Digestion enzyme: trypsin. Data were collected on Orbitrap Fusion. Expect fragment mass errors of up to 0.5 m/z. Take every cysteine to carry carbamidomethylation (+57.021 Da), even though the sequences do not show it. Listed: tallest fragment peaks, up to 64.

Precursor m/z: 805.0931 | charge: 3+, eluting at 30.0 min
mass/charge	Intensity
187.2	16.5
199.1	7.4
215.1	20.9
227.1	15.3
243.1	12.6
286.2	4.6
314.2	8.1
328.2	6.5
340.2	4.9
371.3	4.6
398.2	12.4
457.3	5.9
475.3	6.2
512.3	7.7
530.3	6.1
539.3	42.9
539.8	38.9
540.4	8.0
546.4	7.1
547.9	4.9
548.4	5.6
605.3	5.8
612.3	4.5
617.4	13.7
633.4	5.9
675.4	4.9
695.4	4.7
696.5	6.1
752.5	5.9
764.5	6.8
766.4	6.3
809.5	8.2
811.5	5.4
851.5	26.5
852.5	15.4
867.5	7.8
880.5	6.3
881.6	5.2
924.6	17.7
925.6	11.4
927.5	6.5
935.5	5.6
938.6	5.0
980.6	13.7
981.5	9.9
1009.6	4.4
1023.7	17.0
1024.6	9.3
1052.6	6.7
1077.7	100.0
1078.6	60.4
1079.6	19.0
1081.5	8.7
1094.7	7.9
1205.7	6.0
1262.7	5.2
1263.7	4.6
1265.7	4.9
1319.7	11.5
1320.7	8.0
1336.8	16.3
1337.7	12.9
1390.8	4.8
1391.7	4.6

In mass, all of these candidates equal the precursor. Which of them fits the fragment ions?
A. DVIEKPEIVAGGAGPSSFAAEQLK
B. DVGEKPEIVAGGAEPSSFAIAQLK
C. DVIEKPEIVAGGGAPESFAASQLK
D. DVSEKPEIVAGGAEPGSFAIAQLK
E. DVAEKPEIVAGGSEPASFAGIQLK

The answer is C, DVIEKPEIVAGGGAPESFAASQLK. How many b and y ions does each candidate match? 18 for A, 4 for B, 25 for C, 4 for D and 6 for E.

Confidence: firm
Annotated peaks: 187.2 (a2) | 215.1 (b2) | 328.2 (b3) | 371.3 (y3-NH3) | 457.3 (b4) | 475.3 (y4) | 512.3 (b9++) | 539.3 (y10++) | 546.4 (y5) | 547.9 (b10++) | 617.4 (y6) | 633.4 (b13++) | 764.5 (y7) | 811.5 (b7) | 851.5 (y8) | 852.5 (y8 iso1) | 924.6 (b8) | 925.6 (b8 iso1) | 980.6 (y9) | 981.5 (y9 iso1) | 1023.7 (b9) | 1024.6 (b9 iso1) | 1077.7 (y10) | 1078.6 (y10 iso1) | 1094.7 (b10) | 1205.7 (y12) | 1262.7 (y13) | 1263.7 (y13 iso1) | 1265.7 (b13) | 1319.7 (y14) | 1320.7 (y14 iso1) | 1336.8 (b14) | 1337.7 (b14 iso1) | 1390.8 (y15) | 1391.7 (y15 iso1)